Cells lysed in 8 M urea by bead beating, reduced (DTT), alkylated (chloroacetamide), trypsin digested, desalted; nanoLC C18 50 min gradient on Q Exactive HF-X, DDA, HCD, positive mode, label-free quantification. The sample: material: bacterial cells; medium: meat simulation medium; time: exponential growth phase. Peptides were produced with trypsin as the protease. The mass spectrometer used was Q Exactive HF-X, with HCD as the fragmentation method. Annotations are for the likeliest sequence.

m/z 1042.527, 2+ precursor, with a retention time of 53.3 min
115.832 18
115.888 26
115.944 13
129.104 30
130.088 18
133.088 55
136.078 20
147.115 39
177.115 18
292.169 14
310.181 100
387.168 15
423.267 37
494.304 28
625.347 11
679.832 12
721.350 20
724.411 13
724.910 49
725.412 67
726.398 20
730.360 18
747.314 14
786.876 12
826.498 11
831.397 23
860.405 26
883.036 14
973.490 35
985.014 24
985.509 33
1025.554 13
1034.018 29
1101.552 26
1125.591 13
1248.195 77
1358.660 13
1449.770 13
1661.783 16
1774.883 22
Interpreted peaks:
| m/z | ion |
|---|---|
| 147.115 | y1 |
| 310.181 | y2 |
| 423.267 | y3 |
| 494.304 | y4 |
| 625.347 | y5 |
| 726.398 | y6 |
| 985.014 | y16²⁺ |
| 387.168 | b3 |
| 747.314 | b6 |
| 860.405 | b7 |
| 973.490 | b8 |
| 1101.552 | b9 |
| 1358.660 | b11 |
| 679.832 | b11²⁺ |
| 730.360 | b12²⁺ |
| 1661.783 | b14 |
| 831.397 | b14²⁺ |
| 1774.883 | b15 |
| 129.104 | y1-H2O |
| 130.088 | y1-NH3 |
| 292.169 | y2-H2O |
| 721.350 | b12-H2O²⁺ |
| 786.876 | b13-H2O²⁺ |
| 1034.018 | precursor-NH3²⁺ |
| 136.078 | imm(Y) |
| 985.509 | y16²⁺ M+1 |
Possible sequences:
1) DRDTQMLLQQETMALYK (firm)
Modified residues: none
Bonds covered: 12 of 16
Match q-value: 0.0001